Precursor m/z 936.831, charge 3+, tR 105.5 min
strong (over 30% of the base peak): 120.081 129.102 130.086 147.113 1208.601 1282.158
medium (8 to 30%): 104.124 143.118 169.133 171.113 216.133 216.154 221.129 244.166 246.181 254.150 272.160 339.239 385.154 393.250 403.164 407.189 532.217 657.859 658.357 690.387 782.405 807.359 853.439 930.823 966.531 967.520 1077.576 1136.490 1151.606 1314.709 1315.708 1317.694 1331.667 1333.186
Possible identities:
#1 GLTLSDDLERTVEERVNILFDFVK: 90%
Modified residues: none | Molecular formula: C125H202N32O41 | Matched intensity: 46% | Bond coverage: 7 of 23 | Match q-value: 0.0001 | From protein: Eukaryotic translation initiation factor 5 (Eif5, P59325) | Position in protein: 223-246 | Protein's organism: Mus musculus | Neutral mass: 2807.471 Da | Order not shown by the fragments: G1-L2, L4-E13, E14-L19, F20-D21
Peak annotations:
F immonium 120.081
y(1)-H2O 129.102
y(1)-NH3 130.086
a(2) 143.118
y(1) 147.113
b(2) 171.113
a(3) 244.166
y(2) 246.181
b(3)-H2O 254.150
b(3) 272.160
y(3) 393.250
y(11)++ 690.387
parent-H2O+++ 930.823
b(19)++ 1077.576
b(22)++ 1282.158

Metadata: Sample organism: Mus musculus. Recorded for this sample: strain: C57BL/10J; extract: SDS lysate, MED FASP LysC and trypsin digest. Enzyme used for proteolysis: trypsin. For these measurements the instrument was Q Exactive HF and fragmentation was done by HCD.